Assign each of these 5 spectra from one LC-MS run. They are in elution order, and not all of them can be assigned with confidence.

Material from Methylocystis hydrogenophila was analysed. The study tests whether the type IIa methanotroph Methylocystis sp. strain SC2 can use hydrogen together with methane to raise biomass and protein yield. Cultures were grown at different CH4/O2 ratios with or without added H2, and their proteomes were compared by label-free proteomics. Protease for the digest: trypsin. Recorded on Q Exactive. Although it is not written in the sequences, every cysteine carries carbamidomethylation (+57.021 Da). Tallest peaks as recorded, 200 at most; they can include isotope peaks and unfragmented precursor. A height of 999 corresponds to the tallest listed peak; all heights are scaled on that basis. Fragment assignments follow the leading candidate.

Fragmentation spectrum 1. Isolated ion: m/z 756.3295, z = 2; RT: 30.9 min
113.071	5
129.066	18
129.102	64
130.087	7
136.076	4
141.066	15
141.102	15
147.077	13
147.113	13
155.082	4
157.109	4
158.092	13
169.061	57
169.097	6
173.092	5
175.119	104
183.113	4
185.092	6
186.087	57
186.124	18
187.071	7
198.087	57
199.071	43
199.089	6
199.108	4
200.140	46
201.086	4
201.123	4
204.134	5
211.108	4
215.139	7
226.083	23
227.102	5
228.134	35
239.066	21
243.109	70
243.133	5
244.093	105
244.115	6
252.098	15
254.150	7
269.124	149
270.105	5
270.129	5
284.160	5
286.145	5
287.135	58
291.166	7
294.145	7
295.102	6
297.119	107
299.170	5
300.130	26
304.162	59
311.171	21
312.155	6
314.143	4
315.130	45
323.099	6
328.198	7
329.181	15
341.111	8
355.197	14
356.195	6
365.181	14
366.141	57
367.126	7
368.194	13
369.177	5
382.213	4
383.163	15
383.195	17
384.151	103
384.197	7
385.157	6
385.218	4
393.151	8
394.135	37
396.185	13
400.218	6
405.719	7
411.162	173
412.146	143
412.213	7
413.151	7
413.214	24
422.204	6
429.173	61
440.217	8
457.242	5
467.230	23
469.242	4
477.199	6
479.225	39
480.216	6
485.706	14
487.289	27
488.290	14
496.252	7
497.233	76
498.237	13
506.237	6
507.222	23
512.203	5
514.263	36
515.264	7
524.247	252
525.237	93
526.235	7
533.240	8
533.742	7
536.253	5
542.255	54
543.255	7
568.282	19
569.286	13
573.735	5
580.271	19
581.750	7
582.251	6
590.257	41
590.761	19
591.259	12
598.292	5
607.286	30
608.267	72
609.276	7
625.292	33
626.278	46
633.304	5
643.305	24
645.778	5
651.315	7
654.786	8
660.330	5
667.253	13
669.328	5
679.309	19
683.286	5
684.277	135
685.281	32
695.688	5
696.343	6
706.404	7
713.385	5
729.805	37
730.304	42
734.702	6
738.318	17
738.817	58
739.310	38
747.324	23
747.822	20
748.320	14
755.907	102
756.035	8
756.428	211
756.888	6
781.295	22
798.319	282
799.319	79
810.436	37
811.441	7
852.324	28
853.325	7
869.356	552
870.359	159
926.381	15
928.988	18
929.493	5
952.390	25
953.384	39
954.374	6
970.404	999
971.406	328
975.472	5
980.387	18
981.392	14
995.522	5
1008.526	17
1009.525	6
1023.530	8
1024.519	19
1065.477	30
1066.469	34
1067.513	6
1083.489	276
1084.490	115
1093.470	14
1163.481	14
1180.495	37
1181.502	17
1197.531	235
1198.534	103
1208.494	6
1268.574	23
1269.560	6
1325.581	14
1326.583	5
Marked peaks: -
Interpretation: unidentified

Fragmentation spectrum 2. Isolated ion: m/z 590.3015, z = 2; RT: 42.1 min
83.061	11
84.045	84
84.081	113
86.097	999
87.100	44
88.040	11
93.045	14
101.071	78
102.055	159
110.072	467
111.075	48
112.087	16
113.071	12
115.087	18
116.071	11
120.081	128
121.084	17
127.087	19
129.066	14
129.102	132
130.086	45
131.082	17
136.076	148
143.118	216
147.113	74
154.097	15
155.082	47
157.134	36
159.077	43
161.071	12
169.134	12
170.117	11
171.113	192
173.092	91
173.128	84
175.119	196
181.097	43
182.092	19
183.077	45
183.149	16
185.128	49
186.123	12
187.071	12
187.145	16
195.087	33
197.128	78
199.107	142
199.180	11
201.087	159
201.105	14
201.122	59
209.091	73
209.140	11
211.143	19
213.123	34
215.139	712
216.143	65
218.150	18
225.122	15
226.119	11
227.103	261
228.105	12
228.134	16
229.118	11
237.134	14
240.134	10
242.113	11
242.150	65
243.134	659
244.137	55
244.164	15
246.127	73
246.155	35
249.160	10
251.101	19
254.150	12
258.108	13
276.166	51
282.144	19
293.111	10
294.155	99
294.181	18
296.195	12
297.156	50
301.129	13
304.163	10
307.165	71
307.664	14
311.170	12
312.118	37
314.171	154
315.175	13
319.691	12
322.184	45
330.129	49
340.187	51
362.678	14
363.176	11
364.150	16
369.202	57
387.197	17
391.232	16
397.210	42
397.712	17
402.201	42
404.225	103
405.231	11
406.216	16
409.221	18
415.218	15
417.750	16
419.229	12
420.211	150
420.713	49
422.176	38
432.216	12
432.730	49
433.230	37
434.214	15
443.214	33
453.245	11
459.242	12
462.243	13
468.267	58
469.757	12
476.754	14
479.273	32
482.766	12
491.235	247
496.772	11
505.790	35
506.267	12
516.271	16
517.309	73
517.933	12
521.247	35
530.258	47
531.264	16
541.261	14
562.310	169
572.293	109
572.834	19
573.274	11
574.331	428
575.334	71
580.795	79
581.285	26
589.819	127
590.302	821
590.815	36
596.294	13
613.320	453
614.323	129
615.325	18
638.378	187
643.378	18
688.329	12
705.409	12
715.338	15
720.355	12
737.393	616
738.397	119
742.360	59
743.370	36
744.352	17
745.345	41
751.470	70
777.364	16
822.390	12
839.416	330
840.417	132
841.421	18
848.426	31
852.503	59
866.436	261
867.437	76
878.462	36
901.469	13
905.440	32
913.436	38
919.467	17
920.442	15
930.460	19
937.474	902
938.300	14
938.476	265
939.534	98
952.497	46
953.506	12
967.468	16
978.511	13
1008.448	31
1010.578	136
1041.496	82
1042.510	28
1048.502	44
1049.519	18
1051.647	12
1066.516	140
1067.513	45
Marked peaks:
175.12  y1+ +R
322.18  y2+ +F
459.24  y3+ +H
516.27  y4+ +G
613.32  y5+ +P
307.17  y5++
742.36  y6+ +E
839.42  y7+ +P
420.21  y7++
952.50  y8+ +L
476.75  y8++
227.10  b2+ +EP
340.19  b3+ +L
720.36  b7+
596.29  y5-NH3+
362.68  y6-H2O++
822.39  y7-NH3+
209.09  b2-H2O+
419.23  b4-H2O+
102.06  a1+
199.11  a2+
580.80  precursor-H2O++
581.29  precursor-NH3++
84.05  E-H2O immonium
86.10  L/I immonium
110.07  H immonium
112.09  R-NH3 immonium
120.08  F immonium
87.10  L/I immonium 13C
111.08  H immonium 13C
121.08  F immonium 13C
228.11  b2+ 13C
307.66  y5++ 13C
363.18  y6-H2O++ 13C
420.71  y7++ 13C
614.32  y5+ 13C
615.33  y5+ 13C2
840.42  y7+ 13C
841.42  y7+ 13C2
953.51  y8+ 13C
Interpretation: EPLPEPGHFR picked at isotope +1 0.99
Chemical formula: C54H79N15O15 | Backbone bonds with an ion: 8 of 9 | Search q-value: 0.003

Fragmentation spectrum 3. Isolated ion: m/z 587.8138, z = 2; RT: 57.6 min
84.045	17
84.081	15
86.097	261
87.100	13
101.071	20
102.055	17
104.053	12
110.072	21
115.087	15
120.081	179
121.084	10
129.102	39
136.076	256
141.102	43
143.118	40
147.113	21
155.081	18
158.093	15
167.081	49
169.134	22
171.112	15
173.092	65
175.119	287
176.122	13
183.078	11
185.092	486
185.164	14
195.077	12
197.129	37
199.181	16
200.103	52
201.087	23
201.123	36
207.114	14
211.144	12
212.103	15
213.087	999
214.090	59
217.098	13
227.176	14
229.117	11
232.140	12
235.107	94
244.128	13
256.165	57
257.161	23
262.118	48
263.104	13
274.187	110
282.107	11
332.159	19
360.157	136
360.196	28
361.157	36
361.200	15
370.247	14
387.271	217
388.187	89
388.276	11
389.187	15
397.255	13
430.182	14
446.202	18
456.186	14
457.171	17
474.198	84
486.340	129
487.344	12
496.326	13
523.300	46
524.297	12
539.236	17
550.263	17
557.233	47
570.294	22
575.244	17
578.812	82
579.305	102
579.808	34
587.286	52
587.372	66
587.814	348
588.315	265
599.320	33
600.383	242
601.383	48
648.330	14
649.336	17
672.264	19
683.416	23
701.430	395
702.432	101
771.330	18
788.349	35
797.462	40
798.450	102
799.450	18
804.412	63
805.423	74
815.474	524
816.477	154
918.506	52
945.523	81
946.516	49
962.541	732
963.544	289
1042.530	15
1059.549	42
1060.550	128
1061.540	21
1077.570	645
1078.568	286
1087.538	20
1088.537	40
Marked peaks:
175.12  y1+ +R
274.19  y2+ +V
387.27  y3+ +I
486.34  y4+ +V
600.38  y5+ +N
701.43  y6+ +T
815.47  y7+ +N
962.54  y8+ +F
1077.57  y9+ +D
213.09  b2+ +PD
360.16  b3+ +F
474.20  b4+ +N
575.24  b5+ +T
158.09  y1-NH3+
257.16  y2-NH3+
370.25  y3-NH3+
683.42  y6-H2O+
797.46  y7-H2O+
798.45  y7-NH3+
945.52  y8-NH3+
1059.55  y9-H2O+
1060.55  y9-NH3+
195.08  b2-H2O+
456.19  b4-H2O+
457.17  b4-NH3+
557.23  b5-H2O+
672.26  b6-NH3+
771.33  b7-NH3+
185.09  a2+
332.16  a3+
446.20  a4+
578.81  precursor-H2O++
579.31  precursor-NH3++
587.81  precursor++
235.11  internal DF-CO
262.12  internal FN
263.10  internal DF
86.10  L/I immonium
120.08  F immonium
87.10  L/I immonium 13C
121.08  F immonium 13C
176.12  y1+ 13C
214.09  b2+ 13C
361.16  b3+ 13C
388.28  y3+ 13C
487.34  y4+ 13C
579.81  precursor-NH3++ 13C
588.32  precursor++ 13C
601.38  y5+ 13C
702.43  y6+ 13C
799.45  y7-NH3+ 13C
816.48  y7+ 13C
963.54  y8+ 13C
1078.57  y9+ 13C
Interpretation: PDFNTNVIVR 0.99
Chemical formula: C52H83N15O16 | Backbone bonds with an ion: 9 of 9 | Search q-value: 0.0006

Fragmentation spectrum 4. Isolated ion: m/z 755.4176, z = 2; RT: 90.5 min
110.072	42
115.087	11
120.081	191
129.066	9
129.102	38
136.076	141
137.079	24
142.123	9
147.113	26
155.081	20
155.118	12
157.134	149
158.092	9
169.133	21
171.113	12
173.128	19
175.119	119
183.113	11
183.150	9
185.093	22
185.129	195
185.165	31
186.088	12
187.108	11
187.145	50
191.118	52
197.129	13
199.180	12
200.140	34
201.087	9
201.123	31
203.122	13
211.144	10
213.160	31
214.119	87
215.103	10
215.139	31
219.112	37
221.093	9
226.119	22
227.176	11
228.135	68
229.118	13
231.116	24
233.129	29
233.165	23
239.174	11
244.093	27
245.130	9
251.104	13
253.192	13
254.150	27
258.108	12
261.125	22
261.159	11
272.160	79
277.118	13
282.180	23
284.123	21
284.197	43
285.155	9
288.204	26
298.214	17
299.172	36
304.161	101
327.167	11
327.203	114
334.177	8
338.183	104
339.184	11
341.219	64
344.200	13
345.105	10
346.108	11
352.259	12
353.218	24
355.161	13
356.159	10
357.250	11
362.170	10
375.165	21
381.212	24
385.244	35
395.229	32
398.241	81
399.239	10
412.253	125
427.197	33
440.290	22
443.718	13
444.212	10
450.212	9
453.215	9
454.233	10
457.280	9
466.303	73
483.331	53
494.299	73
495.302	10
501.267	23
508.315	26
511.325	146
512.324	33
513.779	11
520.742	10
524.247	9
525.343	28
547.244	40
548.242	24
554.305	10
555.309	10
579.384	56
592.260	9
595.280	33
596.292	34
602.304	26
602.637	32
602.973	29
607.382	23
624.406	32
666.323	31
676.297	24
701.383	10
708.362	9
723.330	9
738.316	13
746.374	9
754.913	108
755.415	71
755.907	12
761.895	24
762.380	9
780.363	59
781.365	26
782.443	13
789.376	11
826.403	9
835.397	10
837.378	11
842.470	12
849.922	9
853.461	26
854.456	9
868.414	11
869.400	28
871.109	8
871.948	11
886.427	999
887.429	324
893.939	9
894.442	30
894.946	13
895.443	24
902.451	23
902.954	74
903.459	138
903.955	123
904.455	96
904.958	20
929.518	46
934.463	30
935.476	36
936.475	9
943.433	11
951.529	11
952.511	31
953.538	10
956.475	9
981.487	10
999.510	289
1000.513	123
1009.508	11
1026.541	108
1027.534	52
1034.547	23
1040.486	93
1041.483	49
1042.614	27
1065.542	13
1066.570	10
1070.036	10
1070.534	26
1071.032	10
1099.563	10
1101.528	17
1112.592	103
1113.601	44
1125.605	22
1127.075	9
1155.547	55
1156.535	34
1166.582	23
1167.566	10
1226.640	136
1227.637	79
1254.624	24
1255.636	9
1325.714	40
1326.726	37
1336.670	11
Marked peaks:
175.12  y1+ +R
304.16  y2+ +E
547.24  y4+ +QN[Deamidated]
676.30  y5+ +E
789.38  y6+ +L
886.43  y7+ +P
443.72  y7++
999.51  y8+ +L
1112.59  y9+ +L
1226.64  y10+ +N
1325.71  y11+ +V
185.13  b2+ +AL
284.20  b3+ +V
398.24  b4+ +N
511.33  b5+ +L
624.41  b6+ +L
158.09  y1-NH3+
868.41  y7-H2O+
869.40  y7-NH3+
381.21  b4-NH3+
494.30  b5-NH3+
607.38  b6-NH3+
157.13  a2+
483.33  a5+
755.42  precursor++
183.15  internal LP-CO
185.17  internal LV-CO
199.18  internal LL-CO
200.14  internal NL-CO
211.14  internal LP
213.16  internal LV
214.12  internal VN
227.18  internal LL
228.14  internal NL
244.09  internal QN[Deamidated]
258.11  internal EQ
327.20  internal LVN
341.22  internal NLL
440.29  internal LVNL
495.30  b5-NH3+ 13C
512.32  b5+ 13C
887.43  y7+ 13C
1000.51  y8+ 13C
1113.60  y9+ 13C
1227.64  y10+ 13C
1326.73  y11+ 13C
Interpretation: ALVNLLPLEQN[Deamidated]ER 0.60 or ALVNLLPLEQ[Deamidated]NER 0.40
Too few site-determining ions to place the modification firmly.

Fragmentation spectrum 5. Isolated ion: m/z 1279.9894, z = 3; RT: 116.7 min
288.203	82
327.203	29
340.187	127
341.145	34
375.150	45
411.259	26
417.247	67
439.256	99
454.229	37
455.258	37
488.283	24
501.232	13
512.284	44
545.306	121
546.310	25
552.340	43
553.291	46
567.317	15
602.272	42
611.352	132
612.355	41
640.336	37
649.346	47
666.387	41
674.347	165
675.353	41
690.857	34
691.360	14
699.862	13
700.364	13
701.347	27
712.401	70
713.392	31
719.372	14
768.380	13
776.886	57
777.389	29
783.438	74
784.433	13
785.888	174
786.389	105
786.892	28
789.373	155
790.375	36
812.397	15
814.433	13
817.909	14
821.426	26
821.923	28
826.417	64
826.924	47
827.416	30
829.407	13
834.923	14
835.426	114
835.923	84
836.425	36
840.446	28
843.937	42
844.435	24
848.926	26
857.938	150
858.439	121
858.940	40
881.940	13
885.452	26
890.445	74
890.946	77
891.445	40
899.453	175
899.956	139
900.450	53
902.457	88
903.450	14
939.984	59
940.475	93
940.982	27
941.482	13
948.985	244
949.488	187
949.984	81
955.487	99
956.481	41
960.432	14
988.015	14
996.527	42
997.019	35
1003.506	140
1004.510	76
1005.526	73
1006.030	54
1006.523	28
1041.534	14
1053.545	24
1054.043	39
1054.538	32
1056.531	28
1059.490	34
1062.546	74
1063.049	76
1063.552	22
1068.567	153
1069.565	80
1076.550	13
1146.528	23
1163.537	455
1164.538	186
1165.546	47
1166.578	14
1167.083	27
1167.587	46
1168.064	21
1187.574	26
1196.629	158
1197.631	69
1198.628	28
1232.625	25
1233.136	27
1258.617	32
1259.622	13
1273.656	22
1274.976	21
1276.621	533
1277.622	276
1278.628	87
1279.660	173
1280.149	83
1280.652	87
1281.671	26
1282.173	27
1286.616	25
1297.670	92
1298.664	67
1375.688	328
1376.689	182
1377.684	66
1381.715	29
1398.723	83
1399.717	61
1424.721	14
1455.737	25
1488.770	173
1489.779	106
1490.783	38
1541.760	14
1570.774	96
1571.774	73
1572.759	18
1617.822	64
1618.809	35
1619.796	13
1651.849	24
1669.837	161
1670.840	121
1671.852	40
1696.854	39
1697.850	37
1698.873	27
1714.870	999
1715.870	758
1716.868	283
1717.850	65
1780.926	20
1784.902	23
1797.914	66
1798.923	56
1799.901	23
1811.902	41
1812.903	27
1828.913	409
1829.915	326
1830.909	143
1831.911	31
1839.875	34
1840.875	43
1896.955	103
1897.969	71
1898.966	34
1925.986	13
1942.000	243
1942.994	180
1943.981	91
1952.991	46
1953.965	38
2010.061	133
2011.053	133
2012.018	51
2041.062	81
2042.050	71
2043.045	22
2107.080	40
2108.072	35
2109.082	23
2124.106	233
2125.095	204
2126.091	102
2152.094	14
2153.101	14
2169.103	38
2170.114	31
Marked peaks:
288.20  y2+ +IR
417.25  y3+ +E
488.28  y4+ +A
545.31  y5+ +G
674.35  y6+ +E
789.37  y7+ +D
902.46  y8+ +L
1003.51  y9+ +T
1163.54  y10+ +C
1276.62  y11+ +I
1375.69  y12+ +V
1488.77  y13+ +L
1617.82  y14+ +E
1714.87  y15+ +P
857.94  y15++
1828.91  y16+ +N
1942.00  y17+ +L
2041.06  y18+ +V
512.28  b6+
611.35  b7+ +V
712.40  b8+ +T
783.44  b9+ +A
955.49  b11+ +GD
1068.57  b12+ +I
1196.63  b13+ +Q
1258.62  y11-H2O+
1696.85  y15-H2O+
848.93  y15-H2O++
1811.90  y16-NH3+
2152.09  y19-H2O+
1076.55  y19-H2O++
890.45  b19-NH3++
939.98  b20-NH3++
996.53  b21-NH3++
1053.55  b22-NH3++
1166.58  b24-NH3++
1273.66  precursor-H2O+++
1279.66  precursor+++
327.20  internal VLN
340.19  internal PEL
341.15  internal NPE
439.26  internal PELV
454.23  internal LNPE
552.34  internal PELVI
546.31  y5+ 13C
612.36  b7+ 13C
675.35  y6+ 13C
790.38  y7+ 13C
858.44  y15++ 13C
858.94  y15++ 13C2
890.95  b19-NH3++ 13C
891.45  b19-NH3++ 13C2
1004.51  y9+ 13C
1054.04  b22-NH3++ 13C
1054.54  b22-NH3++ 13C2
1069.57  b12+ 13C
1164.54  y10+ 13C
1165.55  y10+ 13C2
1167.08  b24-NH3++ 13C
1167.59  b24-NH3++ 13C2
1197.63  b13+ 13C
1198.63  b13+ 13C2
1259.62  y11-H2O+ 13C
1277.62  y11+ 13C
1278.63  y11+ 13C2
1376.69  y12+ 13C
1377.68  y12+ 13C2
1489.78  y13+ 13C
1490.78  y13+ 13C2
1697.85  y15-H2O+ 13C
1715.87  y15+ 13C
1716.87  y15+ 13C2
1812.90  y16-NH3+ 13C
1829.92  y16+ 13C
1830.91  y16+ 13C2
1831.91  y16+ 13C3
1942.99  y17+ 13C
2042.05  y18+ 13C
2043.05  y18+ 13C2
2153.10  y19-H2O+ 13C
Interpretation: KTGPGAVTAGDIQVTGDVQ[Deamidated]VLNPELVICTLDEGAEIR picked at isotope +1 0.75 or KTGPGAVTAGDIQVTGDVQVLNPELVICTLDEGAEIR picked at isotope +2 0.10
The 1 Da shift has two readings: isotope or deamidation.